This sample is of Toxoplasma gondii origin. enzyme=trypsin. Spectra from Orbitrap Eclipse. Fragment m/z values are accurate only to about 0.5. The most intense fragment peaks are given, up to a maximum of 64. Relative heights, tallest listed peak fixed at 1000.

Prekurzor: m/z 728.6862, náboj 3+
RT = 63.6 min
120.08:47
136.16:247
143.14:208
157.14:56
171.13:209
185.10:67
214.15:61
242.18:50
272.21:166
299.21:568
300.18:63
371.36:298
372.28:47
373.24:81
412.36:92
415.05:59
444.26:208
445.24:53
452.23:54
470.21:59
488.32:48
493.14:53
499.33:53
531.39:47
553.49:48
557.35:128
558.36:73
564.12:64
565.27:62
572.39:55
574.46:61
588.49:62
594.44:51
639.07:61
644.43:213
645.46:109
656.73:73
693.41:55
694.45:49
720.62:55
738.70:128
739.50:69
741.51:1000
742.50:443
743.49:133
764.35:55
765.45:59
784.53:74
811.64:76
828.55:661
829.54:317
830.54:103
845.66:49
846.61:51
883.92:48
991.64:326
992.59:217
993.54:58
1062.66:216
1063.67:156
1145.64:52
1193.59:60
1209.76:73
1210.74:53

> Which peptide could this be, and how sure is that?
GLQISTC(+57.02)NTM(+15.99)AYSPSLATPR
Assignment confidence: almost certain
Other contenders: nothing close

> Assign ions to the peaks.
741.51 y7; 828.55 y8; 299.21 b3; 742.50 y7 isotope; 991.64 y9; 829.54 y8 isotope; 371.36 y7 2+; 136.16 immonium Y; 992.59 y9 isotope; 1062.66 y10; 644.43 y6; 171.13 b2; 444.26 y4; 143.14 a2; 272.21 y2; 1063.67 y10 isotope; 557.35 y5; 645.46 y6 isotope; 412.36 b4; 373.24 y3; 1209.76 y11; 1193.59 b11; 157.14 y1-H2O; 572.39 a6; 1210.74 y11 isotope; 445.24 y4 isotope; 499.33 b5

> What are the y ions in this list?
y2, y3, y4, y5, y6, y7, y8, y9, y10 and y11.

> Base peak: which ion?
m/z 741.51: y7, the last 7 residues (PSLATPR), charge 1+.

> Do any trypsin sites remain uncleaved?
None were missed.

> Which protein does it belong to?
Alveolin domain containing intermediate filament IMC14 (ALV9, A0A125YGR4), residues 585 to 604.